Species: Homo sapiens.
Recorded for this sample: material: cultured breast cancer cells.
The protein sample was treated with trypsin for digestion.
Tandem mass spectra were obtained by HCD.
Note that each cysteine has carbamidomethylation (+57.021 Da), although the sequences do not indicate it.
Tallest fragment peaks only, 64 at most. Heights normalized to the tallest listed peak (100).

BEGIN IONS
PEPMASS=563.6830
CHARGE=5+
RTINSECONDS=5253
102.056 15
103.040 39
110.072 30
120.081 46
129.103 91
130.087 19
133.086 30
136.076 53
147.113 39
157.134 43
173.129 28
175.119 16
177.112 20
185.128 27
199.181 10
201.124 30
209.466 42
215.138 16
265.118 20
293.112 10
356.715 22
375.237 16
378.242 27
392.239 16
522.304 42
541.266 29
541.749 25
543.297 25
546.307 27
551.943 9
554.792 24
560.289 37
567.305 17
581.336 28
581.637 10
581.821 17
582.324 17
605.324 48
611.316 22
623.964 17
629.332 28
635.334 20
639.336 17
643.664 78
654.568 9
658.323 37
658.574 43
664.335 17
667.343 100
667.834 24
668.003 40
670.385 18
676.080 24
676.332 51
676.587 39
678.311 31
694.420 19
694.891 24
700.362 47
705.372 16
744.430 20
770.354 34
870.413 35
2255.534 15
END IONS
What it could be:
1) LADKNKIYESIEEAKSEAMKEMEK (confidence 90%)
PTMs: none | Molecular formula: C120H200N30O43S2 | Monoisotopic mass: 2813.3827 Da | Precursor mass error: -1.4 ppm | Organism: Homo sapiens | Observed mass: 2813.379 Da
Annotated peaks: 102.056 is Imm-E, 129.103 is y1-H2O+, 130.087 is y1-NH3+, 136.076 is Imm-Y, 147.113 is y1+, 157.134 is a2+, 185.128 is b2+, 392.239 is b7++, 541.749 is y9++, 664.335 is y5+, 670.385 is b6+, 770.354 is y13++, 870.413 is y15++